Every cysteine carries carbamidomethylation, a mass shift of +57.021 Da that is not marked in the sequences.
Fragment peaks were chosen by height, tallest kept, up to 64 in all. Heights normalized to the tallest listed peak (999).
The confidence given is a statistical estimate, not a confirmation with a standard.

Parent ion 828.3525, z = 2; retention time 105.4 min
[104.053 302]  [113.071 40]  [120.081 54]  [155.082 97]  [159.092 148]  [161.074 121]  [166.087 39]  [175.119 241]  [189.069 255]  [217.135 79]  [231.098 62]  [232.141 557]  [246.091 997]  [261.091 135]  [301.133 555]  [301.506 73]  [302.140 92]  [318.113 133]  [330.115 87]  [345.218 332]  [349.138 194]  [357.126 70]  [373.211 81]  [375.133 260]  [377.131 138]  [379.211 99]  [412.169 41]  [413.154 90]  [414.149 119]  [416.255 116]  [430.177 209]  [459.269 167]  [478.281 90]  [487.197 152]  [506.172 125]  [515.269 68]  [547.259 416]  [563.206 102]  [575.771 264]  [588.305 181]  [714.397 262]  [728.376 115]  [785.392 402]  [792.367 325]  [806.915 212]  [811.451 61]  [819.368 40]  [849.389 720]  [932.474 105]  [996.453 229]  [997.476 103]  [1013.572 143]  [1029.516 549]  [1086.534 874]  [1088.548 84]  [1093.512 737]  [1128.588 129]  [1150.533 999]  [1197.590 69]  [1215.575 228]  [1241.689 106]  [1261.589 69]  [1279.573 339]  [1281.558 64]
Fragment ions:
* 104.053 = imm(M)
* 120.081 = imm(F)
* 155.082 = internal GP
* 161.074 = a2
* 175.119 = y1
* 189.069 = b2
* 232.141 = y2
* 246.091 = b3
* 261.091 = internal ME
* 318.113 = internal GME
* 349.138 = a4
* 375.133 = internal GGME
* 377.131 = b4
* 459.269 = y4
* 506.172 = b5
* 547.259 = y10^2
* 575.771 = y11^2
* 588.305 = y5
* 785.392 = y8-64
* 792.367 = y7
* 849.389 = y8
* 996.453 = y9
* 1029.516 = y10-64
* 1086.534 = y11-64
* 1093.512 = y10
* 1150.533 = y11
* 1215.575 = y12-64
* 1279.573 = y12
Interpretation: MGGMEGPFGGM(+15.99)ENIGR
ID confidence: 0.99
Calculated monoisotopic mass: 1654.6902 Da
Explained intensity: 70%
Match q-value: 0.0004
Protein match: Heterogeneous nuclear ribonucleoprotein M (HNRNPM, A0A8V1AIA0)
Residues: 381-396
Protein's organism: Gallus gallus
Precursor neutral mass: 1654.690 Da
Stretches of unproven order: M1-G2, G10-M11, N13-I14

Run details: Sample conditions: organism: Gallus gallus; fraction: high-pH fraction 7. Protease used: trypsin. Tandem mass spectra were obtained on Q Exactive by means of HCD fragmentation.